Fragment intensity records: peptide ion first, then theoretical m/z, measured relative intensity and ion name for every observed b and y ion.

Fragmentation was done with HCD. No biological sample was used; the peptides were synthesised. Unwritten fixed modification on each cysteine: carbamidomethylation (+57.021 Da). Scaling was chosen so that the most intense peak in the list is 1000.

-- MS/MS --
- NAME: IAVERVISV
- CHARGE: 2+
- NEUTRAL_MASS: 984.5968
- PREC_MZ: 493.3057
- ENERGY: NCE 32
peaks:
118.0863, int 104 y1
185.1284, int 374 b2
205.1183, int 312 y2
284.1969, int 21 b3
318.2024, int 7 y3
334.7081, int 35 b6^2
401.2451, int 11 y7^2
413.2395, int 4 b4
569.3406, int 106 b5
573.3719, int 85 y5
668.4090, int 216 b6
702.4145, int 360 y6
781.4930, int 218 b7
801.4828, int 1000 y7
868.5251, int 69 b8
872.5200, int 798 y8

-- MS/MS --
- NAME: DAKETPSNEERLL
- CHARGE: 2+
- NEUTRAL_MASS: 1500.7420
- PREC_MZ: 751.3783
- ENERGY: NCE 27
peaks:
187.0713, int 21 b2
315.1663, int 110 b3
401.2871, int 51 y3
444.2089, int 291 b4
479.2536, int 28 y8^2
529.7775, int 22 y9^2
530.3297, int 62 y4
545.2566, int 357 b5
629.2889, int 45 b11^2
658.3463, int 353 y11^2
659.3723, int 27 y5
685.8309, int 82 b12^2
693.8648, int 290 y12^2
773.4152, int 26 y6
860.4472, int 52 y7
957.5000, int 1000 y8
972.4269, int 19 b9
1058.5476, int 438 y9
1187.5902, int 245 y10

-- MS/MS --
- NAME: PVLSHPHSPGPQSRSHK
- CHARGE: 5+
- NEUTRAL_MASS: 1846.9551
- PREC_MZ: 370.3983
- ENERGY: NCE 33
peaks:
147.1128, int 442 y1
197.1284, int 1000 b2
256.8099, int 209 b7^3
331.8457, int 153 y9^3
371.2037, int 671 y3
384.7112, int 457 b7^2
420.2278, int 714 y7^2
428.2272, int 394 b8^2
448.7385, int 780 y8^2
497.2649, int 297 y9^2
534.3035, int 234 b5
742.3954, int 339 y6
896.4697, int 337 y8
993.5225, int 199 y9

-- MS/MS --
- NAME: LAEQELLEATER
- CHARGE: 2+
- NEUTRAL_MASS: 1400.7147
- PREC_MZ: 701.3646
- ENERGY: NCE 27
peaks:
175.1190, int 87 y1
185.1284, int 465 b2
304.1616, int 85 y2
314.1711, int 223 b3
359.6901, int 6 y6^2
405.2092, int 229 y3
416.2322, int 10 y7^2
442.2296, int 149 b4
476.2463, int 537 y4
480.7535, int 6 y8^2
544.7828, int 79 y9^2
571.2722, int 274 b5
605.2889, int 961 y5
609.3041, int 81 y10^2
644.8226, int 26 y11^2
684.3563, int 202 b6
718.3730, int 1000 y6
797.4404, int 73 b7
831.4570, int 740 y7
926.4829, int 28 b8
960.4996, int 628 y8
997.5201, int 23 b9
1088.5582, int 366 y9
1098.5677, int 7 b10
1217.6008, int 215 y10
1288.6379, int 97 y11

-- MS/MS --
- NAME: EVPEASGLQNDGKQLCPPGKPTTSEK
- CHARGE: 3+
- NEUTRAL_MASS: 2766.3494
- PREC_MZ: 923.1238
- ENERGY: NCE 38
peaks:
147.1128, int 65 y1
229.1183, int 72 b2
276.1554, int 20 y2
283.1450, int 27 y5^2
363.1874, int 98 y3
464.2351, int 108 y4
472.7560, int 78 y9^2
521.2824, int 195 y10^2
565.2828, int 48 y5
601.2977, int 32 y11^2
613.2828, int 49 b6
662.3356, int 758 y6
790.4305, int 80 y7
814.4272, int 27 y15^2
847.4520, int 168 y8
911.4469, int 25 b9
912.4332, int 90 b17^2
928.9622, int 27 y17^2
944.5048, int 333 y9
1041.5575, int 1000 y10
1121.5603, int 49 y21^2
1140.5167, int 116 b11
1201.5881, int 177 y11
1314.6722, int 53 y12

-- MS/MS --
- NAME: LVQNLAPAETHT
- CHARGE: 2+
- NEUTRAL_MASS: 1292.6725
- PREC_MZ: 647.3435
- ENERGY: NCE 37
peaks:
120.0655, int 11 y1
213.1598, int 187 b2
257.1244, int 464 y2
328.1559, int 68 y6^2
341.2183, int 155 b3
358.1721, int 260 y3
455.2613, int 107 b4
487.2147, int 108 y4
558.2518, int 112 y5
568.3453, int 53 b5
655.3046, int 1000 y6
726.3417, int 403 y7
839.4258, int 109 y8
953.4687, int 95 y9
1081.5272, int 19 y10

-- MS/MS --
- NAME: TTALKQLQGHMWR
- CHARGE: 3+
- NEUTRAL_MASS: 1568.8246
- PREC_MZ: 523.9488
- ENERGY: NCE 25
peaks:
175.1190, int 37 y1
203.1026, int 227 b2
274.1397, int 21 b3
315.1525, int 56 y4^2
343.6632, int 23 y5^2
361.1983, int 36 y2
407.6925, int 30 y6^2
464.2345, int 70 y7^2
492.2387, int 73 y3
515.3188, int 31 b5
528.2638, int 117 y8^2
592.3113, int 234 y9^2
643.3774, int 112 b6
648.8533, int 242 y10^2
684.3719, int 1000 y11^2
686.3192, int 202 y5
698.3637, int 32 b12^2
734.8957, int 115 y12^2
814.3777, int 197 y6
927.4618, int 58 y7
1055.5204, int 22 y8

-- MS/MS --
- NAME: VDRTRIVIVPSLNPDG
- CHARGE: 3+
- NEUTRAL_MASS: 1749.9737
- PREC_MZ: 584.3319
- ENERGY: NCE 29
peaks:
191.0663, int 9 y2
288.1190, int 361 y3
402.1619, int 12 y4
477.2982, int 14 b8^2
526.8324, int 69 b9^2
575.3588, int 6 b10^2
618.8748, int 156 b11^2
675.4168, int 211 b12^2
732.4383, int 1000 b13^2
1052.6575, int 6 b9
1349.8263, int 3 b12

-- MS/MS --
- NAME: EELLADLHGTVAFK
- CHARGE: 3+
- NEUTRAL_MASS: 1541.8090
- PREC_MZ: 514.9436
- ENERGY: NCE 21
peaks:
147.1128, int 16 y1
259.0925, int 61 b2
372.1765, int 17 b3
380.2110, int 24 y7^2
436.7531, int 97 y8^2
485.2606, int 17 b4
494.2665, int 251 y9^2
529.7851, int 1000 y10^2
586.3271, int 542 y11^2
622.3559, int 22 y6
642.8691, int 309 y12^2
707.3904, int 14 y13^2
759.4148, int 23 y7

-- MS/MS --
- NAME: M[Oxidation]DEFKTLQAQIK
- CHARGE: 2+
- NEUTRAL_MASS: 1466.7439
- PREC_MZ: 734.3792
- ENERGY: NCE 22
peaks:
147.1128, int 501 y1
260.1969, int 460 y2
263.0696, int 381 b2
388.2554, int 161 y3
392.1122, int 702 b3
459.2926, int 443 y4
505.2366, int 82 b8^2
538.8268, int 120 y9^2
539.1806, int 521 b4
540.7551, int 68 b9^2
587.3511, int 312 y5
603.3481, int 893 y10^2
604.7844, int 856 b10^2
660.8615, int 80 y11^2
661.3265, int 378 b11^2
667.2756, int 230 b5
700.4352, int 379 y6
768.3232, int 230 b6
801.4828, int 1000 y7
881.4073, int 198 b7
929.5778, int 483 y8
1009.4659, int 239 b8
1076.6462, int 512 y9
1080.5031, int 190 b9
1205.6888, int 87 y10
1208.5616, int 387 b10
1321.6456, int 337 b11

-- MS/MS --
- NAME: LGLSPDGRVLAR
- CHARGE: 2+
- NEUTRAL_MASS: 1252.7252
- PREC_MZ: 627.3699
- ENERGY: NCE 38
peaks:
171.1128, int 188 b2
175.1190, int 469 y1
246.1561, int 51 y2
284.1969, int 127 b3
336.2192, int 1000 y6^2
359.2401, int 61 y3
371.2289, int 77 b4
393.7327, int 10 y7^2
398.7192, int 22 b8^2
442.2591, int 177 y8^2
448.2534, int 4 b9^2
458.3085, int 115 y4
485.7751, int 134 y9^2
542.3171, int 71 y10^2
570.8278, int 158 y11^2
583.3086, int 18 b6
614.4097, int 4 y5
640.3301, int 4 b7
671.4311, int 84 y6
786.4581, int 11 y7
796.4312, int 56 b8
883.5108, int 46 y8
895.4996, int 20 b9
970.5428, int 19 y9
1008.5837, int 39 b10
1079.6207, int 93 b11
1140.6484, int 5 y11